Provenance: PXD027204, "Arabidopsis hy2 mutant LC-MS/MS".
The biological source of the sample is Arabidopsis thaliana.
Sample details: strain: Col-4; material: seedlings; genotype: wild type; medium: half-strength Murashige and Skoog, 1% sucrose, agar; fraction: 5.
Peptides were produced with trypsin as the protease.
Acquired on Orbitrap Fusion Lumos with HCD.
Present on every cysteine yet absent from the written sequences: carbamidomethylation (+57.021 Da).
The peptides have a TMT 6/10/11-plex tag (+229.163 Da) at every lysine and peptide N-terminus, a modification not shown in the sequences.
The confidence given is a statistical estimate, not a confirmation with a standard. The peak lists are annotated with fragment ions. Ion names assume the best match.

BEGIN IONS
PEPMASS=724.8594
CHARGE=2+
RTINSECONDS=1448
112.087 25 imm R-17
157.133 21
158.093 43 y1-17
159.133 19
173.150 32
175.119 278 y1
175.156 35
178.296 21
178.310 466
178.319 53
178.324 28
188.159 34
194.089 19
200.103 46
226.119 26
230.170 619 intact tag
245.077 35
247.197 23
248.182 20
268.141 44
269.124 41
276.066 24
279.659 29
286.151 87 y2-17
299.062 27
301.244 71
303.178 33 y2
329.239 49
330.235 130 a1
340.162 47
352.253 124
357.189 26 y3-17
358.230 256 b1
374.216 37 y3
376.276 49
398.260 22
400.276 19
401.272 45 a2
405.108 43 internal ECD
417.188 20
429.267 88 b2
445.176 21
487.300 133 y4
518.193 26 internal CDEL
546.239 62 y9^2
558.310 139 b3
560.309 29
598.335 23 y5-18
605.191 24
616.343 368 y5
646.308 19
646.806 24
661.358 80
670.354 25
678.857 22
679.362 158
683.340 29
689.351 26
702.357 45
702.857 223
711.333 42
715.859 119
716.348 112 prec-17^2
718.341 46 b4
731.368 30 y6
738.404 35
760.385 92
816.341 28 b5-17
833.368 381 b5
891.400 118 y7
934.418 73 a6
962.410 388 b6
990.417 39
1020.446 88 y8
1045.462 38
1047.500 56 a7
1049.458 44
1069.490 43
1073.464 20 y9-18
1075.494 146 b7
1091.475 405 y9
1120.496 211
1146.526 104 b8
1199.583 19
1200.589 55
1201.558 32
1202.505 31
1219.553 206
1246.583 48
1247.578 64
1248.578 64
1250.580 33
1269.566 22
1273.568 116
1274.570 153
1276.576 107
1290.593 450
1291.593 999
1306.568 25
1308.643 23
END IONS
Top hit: QAECDELAQR
Est. probability: 0.90
Mods: only the fixed ones; Error: +7.9 ppm; Share of listed intensity explained: 46%; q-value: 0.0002; Residues whose order the peaks leave open: none